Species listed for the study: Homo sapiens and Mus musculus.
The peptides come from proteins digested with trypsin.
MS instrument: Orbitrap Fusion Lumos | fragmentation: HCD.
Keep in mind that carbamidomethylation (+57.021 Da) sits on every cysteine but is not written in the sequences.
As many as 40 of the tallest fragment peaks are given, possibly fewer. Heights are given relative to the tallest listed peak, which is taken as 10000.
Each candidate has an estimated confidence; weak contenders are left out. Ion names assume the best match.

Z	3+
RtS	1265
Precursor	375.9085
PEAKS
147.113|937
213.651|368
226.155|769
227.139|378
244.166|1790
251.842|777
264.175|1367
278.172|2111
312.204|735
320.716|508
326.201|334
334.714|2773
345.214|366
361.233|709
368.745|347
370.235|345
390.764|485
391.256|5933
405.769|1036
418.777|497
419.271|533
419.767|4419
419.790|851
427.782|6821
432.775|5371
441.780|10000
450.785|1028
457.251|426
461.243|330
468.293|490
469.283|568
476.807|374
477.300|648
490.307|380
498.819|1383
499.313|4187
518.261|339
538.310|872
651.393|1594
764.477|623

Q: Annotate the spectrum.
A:
y(1) 147.113
y(2) 244.166
y(3) 345.214
b(3) 2+ 213.651
b(4) 2+ 278.172
b(5) 2+ 334.714
b(6) 2+ 391.256
b(7) 2+ 441.780
b(8) 2+ 490.307
y(2)-H2O 226.155
y(2)-NH3 227.139
b(4)-NH3 538.310
b(5)-NH3 651.393
b(5)-NH3 2+ 326.201
b(6)-NH3 764.477
b(7)-H2O 2+ 432.775
precursor-NH3 3+ 370.235

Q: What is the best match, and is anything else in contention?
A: LRRELITPK [99%]

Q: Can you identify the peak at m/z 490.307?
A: The signal at m/z 490.307 is annotated b(8) 2+: the first 8 residues (LRRELITP), charge 2+.

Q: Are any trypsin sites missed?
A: Number missed: 2, directly after R2 and R3.